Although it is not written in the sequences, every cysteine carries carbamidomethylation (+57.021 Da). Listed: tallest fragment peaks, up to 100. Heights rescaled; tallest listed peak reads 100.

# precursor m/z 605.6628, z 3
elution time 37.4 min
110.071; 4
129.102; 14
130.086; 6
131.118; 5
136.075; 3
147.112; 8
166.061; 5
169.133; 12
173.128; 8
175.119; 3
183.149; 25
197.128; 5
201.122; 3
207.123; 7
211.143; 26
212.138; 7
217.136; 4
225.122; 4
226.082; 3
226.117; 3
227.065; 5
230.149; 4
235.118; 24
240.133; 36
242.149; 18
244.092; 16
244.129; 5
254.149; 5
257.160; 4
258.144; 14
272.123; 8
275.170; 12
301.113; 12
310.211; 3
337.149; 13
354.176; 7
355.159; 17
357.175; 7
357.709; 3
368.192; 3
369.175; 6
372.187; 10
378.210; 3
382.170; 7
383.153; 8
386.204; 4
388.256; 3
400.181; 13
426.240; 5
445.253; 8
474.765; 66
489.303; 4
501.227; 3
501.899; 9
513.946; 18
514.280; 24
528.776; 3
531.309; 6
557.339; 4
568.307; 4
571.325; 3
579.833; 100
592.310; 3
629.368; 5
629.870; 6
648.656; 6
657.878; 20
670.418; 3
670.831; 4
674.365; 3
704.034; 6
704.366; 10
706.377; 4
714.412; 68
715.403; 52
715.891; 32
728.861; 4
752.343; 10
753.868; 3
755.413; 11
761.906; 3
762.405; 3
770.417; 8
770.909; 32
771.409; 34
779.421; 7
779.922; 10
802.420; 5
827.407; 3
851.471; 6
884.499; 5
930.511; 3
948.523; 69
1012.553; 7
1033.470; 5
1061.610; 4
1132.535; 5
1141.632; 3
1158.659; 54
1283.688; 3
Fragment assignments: 147.112 = y1 +K; 275.170 = y2 +Q; 388.256 = y3 +L; 489.303 = y4 +T; 714.412 = y6 +PQ; 357.709 = y6 2+; 851.471 = y7 +H; 426.240 = y7 2+; 948.523 = y8 +P; 474.765 = y8 2+; 1061.610 = y9 +L; 531.309 = y9 2+; 1158.659 = y10 +P; 579.833 = y10 2+; 629.368 = y11 2+ +V; 657.878 = y12 2+ +G; 779.421 = y14 2+ +QD; 258.144 = b3 +GSI; 386.204 = b4 +Q; 501.227 = b5 +D; 770.909 = b15 2+; 129.102 = y1-H2O; 130.086 = y1-NH3; 257.160 = y2-H2O; 930.511 = y8-H2O; 1141.632 = y10-NH3; 571.325 = y10-NH3 2+; 770.417 = y14-H2O 2+; 240.133 = b3-H2O; 368.192 = b4-H2O; 369.175 = b4-NH3; 761.906 = b15-H2O 2+; 230.149 = a3; 169.133 = internal-VP-CO; 173.128 = internal-SI-CO; 183.149 = internal-PL-CO; 197.128 = internal-VP; 201.122 = internal-SI; 207.123 = internal-PH-CO; 211.143 = internal-PL; 226.117 = internal-PQ; 235.118 = internal-PH; 242.149 = internal-IQ; 244.092 = internal-QD; 254.149 = internal-GVP; 272.123 = internal-DGV; 301.113 = internal-QDG; 310.211 = internal-VPL; 357.175 = internal-IQD; 400.181 = internal-QDGV; 445.253 = internal-PLPH; 568.307 = internal-PQTLQ; 674.365 = internal-PHPQTL; 110.071 = H immonium; 629.870 = y11 2+ iso1; 762.405 = b15-H2O 2+ iso1; 771.409 = b15 2+ iso1; 779.922 = y14 2+ iso1
First choice: GSIQDGVPLPHPQTLQK
Reliability: secure
Explained intensity: 71%; Protein match: Brain-specific serine protease 4 (PRSS22, Q9GZN4); Taxon: Homo sapiens; Residues whose order the peaks leave open: G1-I3, P12-Q13

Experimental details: The sample was obtained from Homo sapiens. Acquired with HCD fragmentation.